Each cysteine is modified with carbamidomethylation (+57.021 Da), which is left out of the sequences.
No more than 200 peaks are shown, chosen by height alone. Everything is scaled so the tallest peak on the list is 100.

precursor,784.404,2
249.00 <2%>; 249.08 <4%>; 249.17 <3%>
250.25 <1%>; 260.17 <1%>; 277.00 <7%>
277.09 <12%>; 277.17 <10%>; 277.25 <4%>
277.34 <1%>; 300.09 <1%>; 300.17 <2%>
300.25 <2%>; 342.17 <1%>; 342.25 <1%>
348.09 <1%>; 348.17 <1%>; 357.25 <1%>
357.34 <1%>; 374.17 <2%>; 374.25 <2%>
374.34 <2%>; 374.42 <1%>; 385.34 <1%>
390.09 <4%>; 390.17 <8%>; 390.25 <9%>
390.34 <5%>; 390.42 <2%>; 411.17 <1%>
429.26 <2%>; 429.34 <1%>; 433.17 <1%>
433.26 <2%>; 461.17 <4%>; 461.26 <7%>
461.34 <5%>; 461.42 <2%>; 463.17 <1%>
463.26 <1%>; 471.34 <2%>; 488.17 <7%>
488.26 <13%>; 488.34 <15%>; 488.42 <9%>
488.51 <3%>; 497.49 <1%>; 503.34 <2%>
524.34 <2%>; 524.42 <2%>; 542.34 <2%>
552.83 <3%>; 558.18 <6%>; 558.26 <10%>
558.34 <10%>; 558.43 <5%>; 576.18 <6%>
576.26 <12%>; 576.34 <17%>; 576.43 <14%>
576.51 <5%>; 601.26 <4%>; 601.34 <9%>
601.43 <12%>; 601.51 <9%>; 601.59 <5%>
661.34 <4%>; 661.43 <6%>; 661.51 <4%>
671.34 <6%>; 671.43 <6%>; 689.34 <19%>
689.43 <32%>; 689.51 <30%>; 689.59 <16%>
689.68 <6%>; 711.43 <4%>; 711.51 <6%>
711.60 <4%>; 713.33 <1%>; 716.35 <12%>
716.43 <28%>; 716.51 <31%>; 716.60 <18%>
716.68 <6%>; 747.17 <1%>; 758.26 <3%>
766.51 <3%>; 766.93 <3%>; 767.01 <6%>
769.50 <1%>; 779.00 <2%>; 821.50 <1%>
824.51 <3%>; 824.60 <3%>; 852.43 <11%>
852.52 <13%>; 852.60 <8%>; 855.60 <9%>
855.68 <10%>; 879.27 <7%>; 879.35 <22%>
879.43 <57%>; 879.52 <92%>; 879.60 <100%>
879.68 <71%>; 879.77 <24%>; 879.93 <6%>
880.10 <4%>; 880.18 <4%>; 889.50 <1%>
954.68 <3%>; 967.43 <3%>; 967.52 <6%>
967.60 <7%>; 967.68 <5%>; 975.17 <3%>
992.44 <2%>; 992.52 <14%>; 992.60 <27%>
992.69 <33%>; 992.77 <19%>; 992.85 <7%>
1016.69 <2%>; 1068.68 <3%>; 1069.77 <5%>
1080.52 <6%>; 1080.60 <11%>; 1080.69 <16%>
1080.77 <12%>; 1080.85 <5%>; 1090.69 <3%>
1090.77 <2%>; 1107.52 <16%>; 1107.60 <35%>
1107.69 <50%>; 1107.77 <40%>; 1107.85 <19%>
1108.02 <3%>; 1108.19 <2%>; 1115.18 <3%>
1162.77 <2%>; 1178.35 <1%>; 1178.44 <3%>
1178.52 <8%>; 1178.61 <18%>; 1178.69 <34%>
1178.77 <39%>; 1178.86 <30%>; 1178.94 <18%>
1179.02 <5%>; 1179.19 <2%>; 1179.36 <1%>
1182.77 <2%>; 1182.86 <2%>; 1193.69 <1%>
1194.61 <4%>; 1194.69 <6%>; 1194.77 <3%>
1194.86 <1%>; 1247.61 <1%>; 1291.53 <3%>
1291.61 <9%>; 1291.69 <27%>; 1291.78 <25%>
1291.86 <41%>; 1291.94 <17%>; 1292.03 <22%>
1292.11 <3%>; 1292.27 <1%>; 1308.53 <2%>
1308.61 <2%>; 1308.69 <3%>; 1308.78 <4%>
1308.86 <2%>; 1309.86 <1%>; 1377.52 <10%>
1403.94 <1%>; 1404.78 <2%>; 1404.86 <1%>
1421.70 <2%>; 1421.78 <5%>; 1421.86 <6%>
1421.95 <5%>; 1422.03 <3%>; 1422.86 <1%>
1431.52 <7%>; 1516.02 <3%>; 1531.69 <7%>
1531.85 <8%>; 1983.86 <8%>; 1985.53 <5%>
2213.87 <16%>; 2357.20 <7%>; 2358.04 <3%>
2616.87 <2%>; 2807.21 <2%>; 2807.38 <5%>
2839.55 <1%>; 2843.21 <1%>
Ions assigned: y3 = 374.25, y4 = 488.34, y5 = 601.43, y6 = 716.51, y7 = 879.60, y8 = 992.69, y9 = 1107.69, y10 = 1178.77, y11 = 1291.86, b2 = 277.09, b3 = 390.25, b4 = 461.26, b5 = 576.34, b6 = 689.43, b7 = 852.52, b8 = 967.60, b9 = 1080.69, b10 = 1194.69, b11 = 1308.78, b12 = 1421.86, y9-NH3 = 1090.69, b5-H2O = 558.34, b6-H2O = 671.34, b12-NH3 = 1404.78, a2 = 249.17, a6 = 661.43, a7 = 824.60
Ranking:
1. FEIADIYDLNNLK [99%]
Molecular formula: C72H110N16O23
Monoisotopic mass: 1566.7930 Da
Intensity explained: 26%
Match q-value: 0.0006
Neutral mass: 1566.793 Da
Termini: one end was not made by the enzyme
Residues the ladder does not order: F1-E2

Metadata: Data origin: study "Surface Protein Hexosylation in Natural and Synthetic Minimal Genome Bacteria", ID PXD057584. The study's record names Mycoplasmoides genitalium G37 and Mycoplasma mycoides subsp. capri str. GM12. Recorded for this sample: strain: JCVI-Syn3A; material: membrane-enriched cell fraction; genotype: synthetic minimal genome; medium: SP4 medium with 3 mg/mL maltose; time: stationary phase; extract: trypsin/Lys-C digest, C18 cleanup. Enzyme: trypsin. MS used: LTQ Orbitrap Velos Pro. The fragment scans are low resolution (about ±0.5 m/z).